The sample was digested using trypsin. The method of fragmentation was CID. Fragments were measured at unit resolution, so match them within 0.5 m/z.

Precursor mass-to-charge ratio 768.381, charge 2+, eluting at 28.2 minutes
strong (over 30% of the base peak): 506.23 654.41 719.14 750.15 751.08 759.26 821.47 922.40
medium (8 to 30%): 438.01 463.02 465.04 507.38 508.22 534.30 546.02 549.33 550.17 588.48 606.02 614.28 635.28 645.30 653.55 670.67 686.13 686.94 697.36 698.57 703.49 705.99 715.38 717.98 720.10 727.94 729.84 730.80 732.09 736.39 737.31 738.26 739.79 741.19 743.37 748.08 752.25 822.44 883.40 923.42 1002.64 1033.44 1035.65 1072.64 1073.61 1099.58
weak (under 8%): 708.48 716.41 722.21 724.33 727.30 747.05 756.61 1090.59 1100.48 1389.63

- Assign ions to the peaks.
  534.30 -> y5, 614.28 -> b6, 635.28 -> y6, 654.41 -> y13++, 697.36 -> b7-H2O, 715.38 -> b7, 719.14 -> y14++, 759.26 -> prec-H2O++, 821.47 -> y8, 822.44 -> y8 isotope, 883.40 -> b9-H2O, 922.40 -> y9, 923.42 -> y9 isotope, 1002.64 -> b10, 1035.65 -> y10, 1389.63 -> b14

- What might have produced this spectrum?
    VEQGSLTGETSSVNK (prob. 99%)

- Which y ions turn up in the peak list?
  y5, y6, y8, y9, y10, y13 and y14.